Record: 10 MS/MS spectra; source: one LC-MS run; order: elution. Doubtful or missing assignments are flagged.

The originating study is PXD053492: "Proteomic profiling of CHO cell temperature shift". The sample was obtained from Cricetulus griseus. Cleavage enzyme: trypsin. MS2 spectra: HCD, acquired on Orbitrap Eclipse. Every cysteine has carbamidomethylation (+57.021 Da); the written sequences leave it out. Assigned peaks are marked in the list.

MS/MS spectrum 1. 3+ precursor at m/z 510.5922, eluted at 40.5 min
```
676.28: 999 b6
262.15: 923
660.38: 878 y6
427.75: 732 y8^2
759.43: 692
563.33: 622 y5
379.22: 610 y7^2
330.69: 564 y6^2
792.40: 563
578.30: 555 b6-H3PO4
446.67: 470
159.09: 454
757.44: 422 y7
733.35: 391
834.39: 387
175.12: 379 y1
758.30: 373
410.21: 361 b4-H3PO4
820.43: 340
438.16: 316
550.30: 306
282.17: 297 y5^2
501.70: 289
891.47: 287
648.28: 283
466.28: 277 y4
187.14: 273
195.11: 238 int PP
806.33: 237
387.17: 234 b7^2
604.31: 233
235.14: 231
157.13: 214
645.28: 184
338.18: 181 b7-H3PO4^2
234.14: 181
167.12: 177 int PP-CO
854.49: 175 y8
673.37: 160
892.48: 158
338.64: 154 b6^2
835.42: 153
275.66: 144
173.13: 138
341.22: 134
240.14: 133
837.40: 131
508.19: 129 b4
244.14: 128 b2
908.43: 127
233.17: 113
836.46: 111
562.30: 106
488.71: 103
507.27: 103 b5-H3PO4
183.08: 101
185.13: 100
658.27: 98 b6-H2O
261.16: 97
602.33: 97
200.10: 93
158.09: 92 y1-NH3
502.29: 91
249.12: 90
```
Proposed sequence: RSPS[Phospho]PAPPPPPPPR
Posterior probability: 0.80
Also possible: RS[Phospho]PSPAPPPPPPPR (0.20)
Localization is not certain.

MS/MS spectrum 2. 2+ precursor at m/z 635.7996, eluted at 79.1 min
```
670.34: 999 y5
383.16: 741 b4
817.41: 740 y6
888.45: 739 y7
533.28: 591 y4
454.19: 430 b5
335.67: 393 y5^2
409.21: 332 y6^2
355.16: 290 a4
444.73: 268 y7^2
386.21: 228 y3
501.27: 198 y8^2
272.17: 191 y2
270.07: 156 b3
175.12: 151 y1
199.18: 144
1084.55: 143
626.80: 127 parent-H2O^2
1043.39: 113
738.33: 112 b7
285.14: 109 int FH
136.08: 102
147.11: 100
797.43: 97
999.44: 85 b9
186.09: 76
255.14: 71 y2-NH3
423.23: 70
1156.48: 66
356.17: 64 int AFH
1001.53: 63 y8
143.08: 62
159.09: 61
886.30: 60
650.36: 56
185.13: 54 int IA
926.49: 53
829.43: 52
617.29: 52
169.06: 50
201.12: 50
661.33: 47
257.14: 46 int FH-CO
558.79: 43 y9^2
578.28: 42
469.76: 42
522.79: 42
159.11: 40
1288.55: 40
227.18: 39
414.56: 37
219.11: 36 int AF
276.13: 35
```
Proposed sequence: GN[Ammonia-loss]DIAFHFNPR
Posterior probability: 0.75

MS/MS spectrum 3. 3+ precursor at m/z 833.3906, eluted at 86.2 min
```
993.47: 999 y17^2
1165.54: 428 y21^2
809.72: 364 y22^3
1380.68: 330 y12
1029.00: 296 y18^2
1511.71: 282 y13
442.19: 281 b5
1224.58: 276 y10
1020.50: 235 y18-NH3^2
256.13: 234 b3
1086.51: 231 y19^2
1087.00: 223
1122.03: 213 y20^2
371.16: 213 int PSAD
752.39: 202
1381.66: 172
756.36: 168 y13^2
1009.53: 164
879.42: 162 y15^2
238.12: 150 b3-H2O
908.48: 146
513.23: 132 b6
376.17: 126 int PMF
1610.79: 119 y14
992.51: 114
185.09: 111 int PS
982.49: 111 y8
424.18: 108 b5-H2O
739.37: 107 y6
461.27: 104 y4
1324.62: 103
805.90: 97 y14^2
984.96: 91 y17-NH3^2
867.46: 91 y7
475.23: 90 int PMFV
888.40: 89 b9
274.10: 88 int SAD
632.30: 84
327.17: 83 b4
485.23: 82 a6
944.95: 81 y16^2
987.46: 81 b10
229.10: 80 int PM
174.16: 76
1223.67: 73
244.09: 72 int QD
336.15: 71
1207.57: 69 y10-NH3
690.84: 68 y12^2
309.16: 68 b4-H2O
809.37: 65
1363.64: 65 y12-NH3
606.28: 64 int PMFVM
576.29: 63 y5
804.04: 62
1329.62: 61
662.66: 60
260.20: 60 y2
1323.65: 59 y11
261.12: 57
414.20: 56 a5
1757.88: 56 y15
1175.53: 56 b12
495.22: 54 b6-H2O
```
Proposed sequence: APSADAPMFVMGVNQDKYDNSLK
Posterior probability: 0.99
Modified residues: none; Elemental formula: C108H168N28O36S2; Error: -4.7 ppm

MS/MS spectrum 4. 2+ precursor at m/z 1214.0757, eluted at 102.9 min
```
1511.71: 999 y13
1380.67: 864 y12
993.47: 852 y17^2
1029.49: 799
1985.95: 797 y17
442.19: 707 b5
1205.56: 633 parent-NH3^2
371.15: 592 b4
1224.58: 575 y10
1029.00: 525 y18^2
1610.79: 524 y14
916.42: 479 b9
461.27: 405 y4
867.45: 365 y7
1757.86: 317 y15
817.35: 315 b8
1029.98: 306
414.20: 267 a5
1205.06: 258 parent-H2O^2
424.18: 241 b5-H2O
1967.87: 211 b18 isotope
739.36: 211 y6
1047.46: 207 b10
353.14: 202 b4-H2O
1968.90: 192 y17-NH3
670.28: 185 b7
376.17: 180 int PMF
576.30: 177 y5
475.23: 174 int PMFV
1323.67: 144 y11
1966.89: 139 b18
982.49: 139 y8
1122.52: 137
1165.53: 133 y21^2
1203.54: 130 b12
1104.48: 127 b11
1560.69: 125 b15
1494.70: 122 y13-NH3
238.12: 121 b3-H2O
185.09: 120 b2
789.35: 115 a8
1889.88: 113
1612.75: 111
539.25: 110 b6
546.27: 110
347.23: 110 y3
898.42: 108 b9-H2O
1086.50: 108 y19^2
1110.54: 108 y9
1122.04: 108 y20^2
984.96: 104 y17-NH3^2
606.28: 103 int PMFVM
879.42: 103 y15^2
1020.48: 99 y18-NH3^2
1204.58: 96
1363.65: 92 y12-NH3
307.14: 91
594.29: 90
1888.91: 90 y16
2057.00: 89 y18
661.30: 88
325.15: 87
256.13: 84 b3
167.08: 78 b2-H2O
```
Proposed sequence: PSADAPMFVMGVNQDKYDNSLK
Posterior probability: 0.90
Modified residues: none; Elemental formula: C105H163N27O35S2; Error: +5.0 ppm

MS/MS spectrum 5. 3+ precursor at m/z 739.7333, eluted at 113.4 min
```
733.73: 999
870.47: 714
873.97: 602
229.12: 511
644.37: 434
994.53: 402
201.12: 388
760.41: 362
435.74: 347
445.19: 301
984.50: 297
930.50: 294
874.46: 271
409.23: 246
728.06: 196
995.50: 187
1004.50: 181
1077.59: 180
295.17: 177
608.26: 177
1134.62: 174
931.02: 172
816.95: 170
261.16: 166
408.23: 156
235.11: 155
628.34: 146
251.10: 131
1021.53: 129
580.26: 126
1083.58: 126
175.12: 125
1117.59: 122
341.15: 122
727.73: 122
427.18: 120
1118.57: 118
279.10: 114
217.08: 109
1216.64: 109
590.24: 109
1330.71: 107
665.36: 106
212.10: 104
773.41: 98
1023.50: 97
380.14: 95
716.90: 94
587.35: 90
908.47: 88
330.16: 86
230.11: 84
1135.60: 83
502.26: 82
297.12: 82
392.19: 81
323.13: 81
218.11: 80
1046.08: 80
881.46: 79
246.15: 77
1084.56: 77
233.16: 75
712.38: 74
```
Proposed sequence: no confident match

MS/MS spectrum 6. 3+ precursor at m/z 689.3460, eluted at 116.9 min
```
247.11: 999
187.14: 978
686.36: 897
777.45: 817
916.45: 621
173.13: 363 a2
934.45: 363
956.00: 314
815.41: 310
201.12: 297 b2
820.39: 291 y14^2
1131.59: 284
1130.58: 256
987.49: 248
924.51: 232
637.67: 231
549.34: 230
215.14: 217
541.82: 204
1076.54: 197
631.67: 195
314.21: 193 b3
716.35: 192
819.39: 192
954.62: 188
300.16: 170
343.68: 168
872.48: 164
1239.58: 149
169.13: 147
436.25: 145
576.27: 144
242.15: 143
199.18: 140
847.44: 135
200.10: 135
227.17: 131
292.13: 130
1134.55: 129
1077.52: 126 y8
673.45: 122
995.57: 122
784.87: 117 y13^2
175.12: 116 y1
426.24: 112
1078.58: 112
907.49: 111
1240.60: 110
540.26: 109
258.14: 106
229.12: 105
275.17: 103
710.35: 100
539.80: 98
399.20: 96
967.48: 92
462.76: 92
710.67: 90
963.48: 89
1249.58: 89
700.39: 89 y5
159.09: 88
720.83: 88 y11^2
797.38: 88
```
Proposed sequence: SLLLAGAAEYDN[Deamidated]FFQHLR
Posterior probability: 0.45

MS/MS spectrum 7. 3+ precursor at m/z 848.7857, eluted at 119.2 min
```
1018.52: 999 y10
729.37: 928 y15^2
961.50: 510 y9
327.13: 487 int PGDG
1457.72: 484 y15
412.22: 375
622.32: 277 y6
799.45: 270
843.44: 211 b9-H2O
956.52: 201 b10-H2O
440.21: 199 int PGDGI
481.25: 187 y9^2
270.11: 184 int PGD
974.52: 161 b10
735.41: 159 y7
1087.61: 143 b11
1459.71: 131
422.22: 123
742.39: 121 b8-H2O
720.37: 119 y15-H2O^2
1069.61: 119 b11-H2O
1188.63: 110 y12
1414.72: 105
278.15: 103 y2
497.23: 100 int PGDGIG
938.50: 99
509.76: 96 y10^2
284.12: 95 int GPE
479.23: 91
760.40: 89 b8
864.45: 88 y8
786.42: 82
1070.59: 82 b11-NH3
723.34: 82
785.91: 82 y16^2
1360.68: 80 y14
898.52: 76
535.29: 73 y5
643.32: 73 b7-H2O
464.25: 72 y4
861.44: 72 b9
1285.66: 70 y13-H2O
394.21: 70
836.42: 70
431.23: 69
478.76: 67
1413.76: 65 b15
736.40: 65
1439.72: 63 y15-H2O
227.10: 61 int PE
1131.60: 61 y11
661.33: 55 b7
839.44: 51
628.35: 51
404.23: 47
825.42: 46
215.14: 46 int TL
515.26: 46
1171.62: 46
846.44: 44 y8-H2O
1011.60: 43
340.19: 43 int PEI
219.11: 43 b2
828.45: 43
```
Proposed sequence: FAGGVQTVTLIPGDGIGPEISASVMK
Posterior probability: 0.99
Modified residues: none; Elemental formula: C113H186N28O36S; Error: +1.9 ppm

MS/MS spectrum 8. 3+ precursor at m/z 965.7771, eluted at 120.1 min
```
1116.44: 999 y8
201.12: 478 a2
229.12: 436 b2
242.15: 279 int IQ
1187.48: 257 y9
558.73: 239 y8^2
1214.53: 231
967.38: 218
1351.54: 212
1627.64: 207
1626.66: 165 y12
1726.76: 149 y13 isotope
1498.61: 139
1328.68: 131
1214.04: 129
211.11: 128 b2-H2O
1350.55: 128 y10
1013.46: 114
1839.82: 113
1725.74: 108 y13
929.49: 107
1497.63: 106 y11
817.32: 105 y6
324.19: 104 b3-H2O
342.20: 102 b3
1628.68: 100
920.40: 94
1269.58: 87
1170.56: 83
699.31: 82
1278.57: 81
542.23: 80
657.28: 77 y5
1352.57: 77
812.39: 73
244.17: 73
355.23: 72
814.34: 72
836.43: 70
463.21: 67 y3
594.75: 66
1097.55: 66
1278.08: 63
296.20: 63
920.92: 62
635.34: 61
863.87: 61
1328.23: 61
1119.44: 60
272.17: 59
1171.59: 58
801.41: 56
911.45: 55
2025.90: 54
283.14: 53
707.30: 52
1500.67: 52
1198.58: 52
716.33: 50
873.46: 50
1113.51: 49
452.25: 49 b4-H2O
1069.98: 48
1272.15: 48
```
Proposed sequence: EVIQSNSLWLVEFYAPW[Oxidation]CGHCQR
Posterior probability: 0.60
Also possible: EVIQSNSLWLVEFYAP[Oxidation]WCGHCQR (0.15)
Localization is not certain.

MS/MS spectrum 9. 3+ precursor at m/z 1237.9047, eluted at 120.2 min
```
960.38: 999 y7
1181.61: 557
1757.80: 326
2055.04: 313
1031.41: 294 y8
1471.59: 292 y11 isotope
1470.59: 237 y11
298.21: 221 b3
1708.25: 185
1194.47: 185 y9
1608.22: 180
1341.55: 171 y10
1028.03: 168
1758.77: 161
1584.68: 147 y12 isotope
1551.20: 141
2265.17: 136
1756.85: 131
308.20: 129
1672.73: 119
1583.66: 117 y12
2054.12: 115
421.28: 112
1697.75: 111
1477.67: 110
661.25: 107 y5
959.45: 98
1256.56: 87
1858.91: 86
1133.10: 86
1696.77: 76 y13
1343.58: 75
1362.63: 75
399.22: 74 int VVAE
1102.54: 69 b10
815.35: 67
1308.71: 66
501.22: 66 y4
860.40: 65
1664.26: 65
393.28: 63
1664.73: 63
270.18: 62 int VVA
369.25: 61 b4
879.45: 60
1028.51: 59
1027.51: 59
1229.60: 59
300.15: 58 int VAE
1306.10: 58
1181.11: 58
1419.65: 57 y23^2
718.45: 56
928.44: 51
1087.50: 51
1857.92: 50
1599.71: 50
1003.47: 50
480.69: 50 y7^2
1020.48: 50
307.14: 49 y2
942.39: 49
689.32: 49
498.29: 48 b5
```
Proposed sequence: VVVAENFDDIVNNEDKDVLIEFYAPW[Oxidation]CGHCK
Posterior probability: 0.60
Also possible: VVVAENFDDIVNNEDKDVLIEFYAP[Oxidation]WCGHCK (0.15)
Localization is not certain.

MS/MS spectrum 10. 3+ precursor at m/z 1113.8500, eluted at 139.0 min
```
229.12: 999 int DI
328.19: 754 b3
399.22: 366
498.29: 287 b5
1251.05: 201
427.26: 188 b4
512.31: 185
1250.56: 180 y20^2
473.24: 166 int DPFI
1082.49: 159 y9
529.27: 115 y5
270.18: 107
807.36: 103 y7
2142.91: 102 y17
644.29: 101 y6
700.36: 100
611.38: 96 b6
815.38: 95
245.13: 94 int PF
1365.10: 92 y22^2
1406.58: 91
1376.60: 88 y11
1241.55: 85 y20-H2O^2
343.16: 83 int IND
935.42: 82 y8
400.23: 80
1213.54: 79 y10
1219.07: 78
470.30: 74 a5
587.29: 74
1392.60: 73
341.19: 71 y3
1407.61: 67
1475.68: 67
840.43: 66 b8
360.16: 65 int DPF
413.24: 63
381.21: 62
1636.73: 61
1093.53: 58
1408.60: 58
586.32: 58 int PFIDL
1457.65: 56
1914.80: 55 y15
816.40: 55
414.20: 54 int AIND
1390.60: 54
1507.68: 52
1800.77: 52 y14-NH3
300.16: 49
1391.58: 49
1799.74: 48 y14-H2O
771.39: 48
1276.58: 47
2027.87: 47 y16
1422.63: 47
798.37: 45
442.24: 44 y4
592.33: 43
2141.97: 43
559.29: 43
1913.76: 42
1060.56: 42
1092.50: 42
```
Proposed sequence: VDIVAINDPFIDLN[Ammonia-loss]YMFYMFQYDSTHGK
Posterior probability: 0.65